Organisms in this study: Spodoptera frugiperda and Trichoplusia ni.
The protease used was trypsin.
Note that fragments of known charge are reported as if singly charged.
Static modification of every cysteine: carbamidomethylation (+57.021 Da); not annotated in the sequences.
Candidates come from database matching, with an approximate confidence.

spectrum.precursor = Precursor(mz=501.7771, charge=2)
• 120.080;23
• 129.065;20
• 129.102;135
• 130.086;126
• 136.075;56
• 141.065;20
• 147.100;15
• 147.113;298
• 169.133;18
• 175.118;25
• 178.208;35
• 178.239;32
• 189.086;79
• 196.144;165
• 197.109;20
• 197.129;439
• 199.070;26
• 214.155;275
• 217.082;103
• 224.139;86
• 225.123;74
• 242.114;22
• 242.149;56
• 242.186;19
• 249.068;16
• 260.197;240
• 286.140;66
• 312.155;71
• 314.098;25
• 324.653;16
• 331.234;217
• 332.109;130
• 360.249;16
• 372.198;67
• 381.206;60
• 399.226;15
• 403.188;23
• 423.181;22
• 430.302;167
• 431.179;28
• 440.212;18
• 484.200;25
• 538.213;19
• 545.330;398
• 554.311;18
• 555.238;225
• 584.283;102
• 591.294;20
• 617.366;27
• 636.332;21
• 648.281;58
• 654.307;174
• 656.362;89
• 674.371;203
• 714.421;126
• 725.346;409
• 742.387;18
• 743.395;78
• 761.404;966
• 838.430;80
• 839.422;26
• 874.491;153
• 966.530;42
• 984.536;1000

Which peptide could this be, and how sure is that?
1) QLSEDVALK 99%

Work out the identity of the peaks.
{"y(1)-H2O": 129.102, "y(1)-NH3": 130.086, "y(1)": 147.113, "SE-CO internal": 189.086, "SE-H2O internal": 199.070, "a(2)": 214.155, "SE internal": 217.082, "b(2)-H2O": 224.139, "b(2)-NH3": 225.123, "b(2)": 242.149, "y(2)-H2O": 242.186, "y(2)": 260.197, "DVA internal": 286.140, "b(3)-NH3": 312.155, "SED-H2O internal": 314.098, "y(3)": 331.234, "SED internal": 332.109, "y(7)-H2O++": 372.198, "y(7)++": 381.206, "DVAL internal": 399.226, "y(4)": 430.302, "SEDV internal": 431.179, "b(4)-H2O": 440.212, "y(5)": 545.330, "b(5)-H2O": 555.238, "b(6)-H2O": 654.307, "y(6)-H2O": 656.362, "y(6)": 674.371, "b(7)-H2O": 725.346, "y(7)-H2O": 743.395, "y(7)": 761.404, "b(8)-H2O": 838.430, "b(8)-NH3": 839.422, "y(8)": 874.491}

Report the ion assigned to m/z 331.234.
m/z 331.234 = y(3); the last 3 residues (ALK), charge 1+.